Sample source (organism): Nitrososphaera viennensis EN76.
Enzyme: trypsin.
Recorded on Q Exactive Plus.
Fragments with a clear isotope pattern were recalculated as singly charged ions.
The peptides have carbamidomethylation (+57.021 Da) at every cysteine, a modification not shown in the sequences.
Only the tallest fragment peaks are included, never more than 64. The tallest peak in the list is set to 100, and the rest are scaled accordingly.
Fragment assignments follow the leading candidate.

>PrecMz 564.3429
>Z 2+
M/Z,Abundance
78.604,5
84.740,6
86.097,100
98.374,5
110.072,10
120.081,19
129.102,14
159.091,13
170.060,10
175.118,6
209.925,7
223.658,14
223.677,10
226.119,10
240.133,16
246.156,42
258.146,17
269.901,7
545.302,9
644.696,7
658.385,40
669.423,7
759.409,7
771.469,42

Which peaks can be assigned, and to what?
175.118: y1 +R
246.156: y2 +A
545.302: y5 +ALD
658.385: y6 +L
771.469: y7 +L
258.146: b3 +LGS
240.133: b3-H2O
86.097: imm L/I

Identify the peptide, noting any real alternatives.
LGSVLLALDAR, high

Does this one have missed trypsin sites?
No missed cleavages.

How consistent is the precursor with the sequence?
Error in ppm: +0.2 (calculated m/z 564.3428).

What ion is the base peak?
The peak at m/z 86.097 is the ion imm L/I, which here means the immonium ion of leucine or isoleucine.

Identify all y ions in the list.
y1, y2, y5, y6 and y7.